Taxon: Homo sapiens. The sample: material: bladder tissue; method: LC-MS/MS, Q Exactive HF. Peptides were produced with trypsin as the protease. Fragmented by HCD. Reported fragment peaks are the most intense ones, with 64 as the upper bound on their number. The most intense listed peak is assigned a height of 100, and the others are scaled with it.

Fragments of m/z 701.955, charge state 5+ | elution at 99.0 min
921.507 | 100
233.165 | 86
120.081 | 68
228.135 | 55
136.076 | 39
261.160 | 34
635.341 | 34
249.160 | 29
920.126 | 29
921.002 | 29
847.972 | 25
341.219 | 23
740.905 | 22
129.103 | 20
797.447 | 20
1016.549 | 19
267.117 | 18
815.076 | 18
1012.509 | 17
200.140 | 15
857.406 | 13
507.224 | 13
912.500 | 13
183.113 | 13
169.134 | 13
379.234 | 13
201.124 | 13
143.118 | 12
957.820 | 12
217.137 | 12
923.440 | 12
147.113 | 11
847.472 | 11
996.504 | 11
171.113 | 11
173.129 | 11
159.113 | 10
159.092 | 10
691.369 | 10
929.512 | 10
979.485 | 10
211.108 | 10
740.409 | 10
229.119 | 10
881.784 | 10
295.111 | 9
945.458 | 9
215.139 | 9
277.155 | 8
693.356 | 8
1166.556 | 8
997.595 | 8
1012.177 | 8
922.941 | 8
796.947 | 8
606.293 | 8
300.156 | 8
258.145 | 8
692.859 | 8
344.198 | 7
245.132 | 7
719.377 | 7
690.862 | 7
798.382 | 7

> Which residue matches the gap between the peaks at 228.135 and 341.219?
Gap: 113.084 | Match: leucine or isoleucine (L/I) | Residue mass: 113.084

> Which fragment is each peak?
{"120.081": "Imm-F", "228.135": "b2", "136.076": "Imm-Y", "635.341": "y10++", "920.126": "y23+++", "341.219": "b3", "129.103": "y1-H2O", "815.076": "y20+++", "1012.509": "y25+++ iso1", "200.140": "a2", "957.820": "y24+++", "923.440": "y15++ iso1", "147.113": "y1", "159.092": "Imm-W", "979.485": "y16++", "211.108": "b2-NH3", "881.784": "y22+++", "945.458": "y7", "693.356": "y11++ iso1", "1012.177": "y25+++", "922.941": "y15++", "258.145": "y2-NH3", "692.859": "y11++"}

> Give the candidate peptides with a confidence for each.
1. LNLMYIDSIDLEKITETEDPVKFHEAWQK - 0.99
Another precursor seems to contribute: FIFTLVGGHISPLLVAC(cam)EK, 3+, precursor 701.05. Ions: b2 261.160, y4 507.224, y5 606.293, y6 719.377, y8 929.512, y9 1016.549